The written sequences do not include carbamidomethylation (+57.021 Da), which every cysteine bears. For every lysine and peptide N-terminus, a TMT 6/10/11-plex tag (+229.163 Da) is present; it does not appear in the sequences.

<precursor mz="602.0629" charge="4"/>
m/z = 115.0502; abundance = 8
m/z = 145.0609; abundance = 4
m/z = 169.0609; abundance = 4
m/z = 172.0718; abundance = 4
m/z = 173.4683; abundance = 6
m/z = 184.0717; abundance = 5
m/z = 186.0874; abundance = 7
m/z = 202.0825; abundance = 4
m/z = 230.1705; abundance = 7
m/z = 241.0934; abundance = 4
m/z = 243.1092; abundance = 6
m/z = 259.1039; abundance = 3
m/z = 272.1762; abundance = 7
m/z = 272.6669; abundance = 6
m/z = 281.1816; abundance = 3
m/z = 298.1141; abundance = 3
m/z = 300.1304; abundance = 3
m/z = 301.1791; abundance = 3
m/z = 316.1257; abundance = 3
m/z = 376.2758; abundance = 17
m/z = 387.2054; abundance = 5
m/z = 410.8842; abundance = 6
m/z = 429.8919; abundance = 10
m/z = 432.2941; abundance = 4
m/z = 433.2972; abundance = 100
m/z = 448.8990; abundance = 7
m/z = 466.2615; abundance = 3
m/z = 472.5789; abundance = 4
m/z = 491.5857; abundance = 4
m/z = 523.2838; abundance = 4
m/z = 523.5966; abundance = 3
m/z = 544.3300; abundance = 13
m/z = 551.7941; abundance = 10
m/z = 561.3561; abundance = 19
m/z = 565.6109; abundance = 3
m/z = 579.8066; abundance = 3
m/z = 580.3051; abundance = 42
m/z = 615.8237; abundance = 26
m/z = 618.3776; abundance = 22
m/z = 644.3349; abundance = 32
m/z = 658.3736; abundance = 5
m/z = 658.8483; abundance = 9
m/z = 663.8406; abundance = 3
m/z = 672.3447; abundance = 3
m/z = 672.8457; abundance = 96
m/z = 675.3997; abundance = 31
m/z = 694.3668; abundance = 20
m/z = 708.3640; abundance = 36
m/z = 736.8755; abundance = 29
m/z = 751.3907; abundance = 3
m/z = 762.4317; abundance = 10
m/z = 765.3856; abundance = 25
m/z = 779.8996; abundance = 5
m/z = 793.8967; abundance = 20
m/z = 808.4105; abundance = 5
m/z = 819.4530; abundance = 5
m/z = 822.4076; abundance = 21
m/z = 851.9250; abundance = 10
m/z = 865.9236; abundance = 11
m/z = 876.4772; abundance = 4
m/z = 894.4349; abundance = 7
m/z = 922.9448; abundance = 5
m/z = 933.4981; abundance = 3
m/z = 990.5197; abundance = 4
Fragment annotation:
- y_2, 433.2972
- b_15(2+), 672.8457
- b_12(2+), 580.3051
- b_16(2+), 708.3640
- b_14(2+), 644.3349
- y_5, 675.3997
- b_17(2+), 736.8755
- b_13(2+), 615.8237
- b_18(2+), 765.3856
- y_4, 618.3776
- b_20(2+), 822.4076
- b_19(2+), 793.8967
- y_3, 561.3561
- y_1, 376.2758
- b_21(2+), 865.9236
- y_6, 762.4317
- b_11(2+), 551.7941
- int(GG), 115.0502
- intact tag, 230.1705
- int(GQ), 186.0874
- b_22(2+), 894.4349
- y_3-NH3(2+), 272.6669
- int(GGQ), 243.1092
- b_23(2+), 922.9448
- y_5-NH3, 658.3736
- y_7, 819.4530
- int(GGS-H2O), 184.0717
- y_10, 990.5197
- y_8, 876.4772
- b_10(2+), 523.2838
- int(GGS), 202.0825
- int(GGG), 172.0718
- int(GS), 145.0609
- y_3(2+), 281.1816
- y_9, 933.4981
- int(GGGS), 259.1039
- b_15-H2O(2+), 663.8406
- int(GGQG), 300.1304
- b_8(2+), 466.2615
Rank 1: RGTGAGTTGGGGAGGAGGGGSGGQGK
Conf.: very high
Alternatives: none
Modifications: only the fixed ones
Chemical formula: C89[13C]8H163N33[15N]2O36
Theoretical neutral mass: 2404.2209 Da
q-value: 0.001
From protein: Uncharacterized protein (CTHT_0055610, G0SC21)
Order not shown by the fragments: R1-T8

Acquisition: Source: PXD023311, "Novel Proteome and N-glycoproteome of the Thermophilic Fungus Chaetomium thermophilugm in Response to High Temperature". Origin (species): Thermochaetoides thermophila. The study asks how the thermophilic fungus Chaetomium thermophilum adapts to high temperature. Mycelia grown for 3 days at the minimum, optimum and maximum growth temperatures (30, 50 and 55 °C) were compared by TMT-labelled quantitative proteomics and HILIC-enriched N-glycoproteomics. Conditions of this sample: strain: CGMCC 3.17990; material: mycelium; medium: CCM medium; time: 3 days growth; temperature: 30, 50 and 55 °C mixed in one TMT set; fraction: 3. The enzyme used for digestion was trypsin. The instrument was Q Exactive Plus, and the fragmentation method was HCD.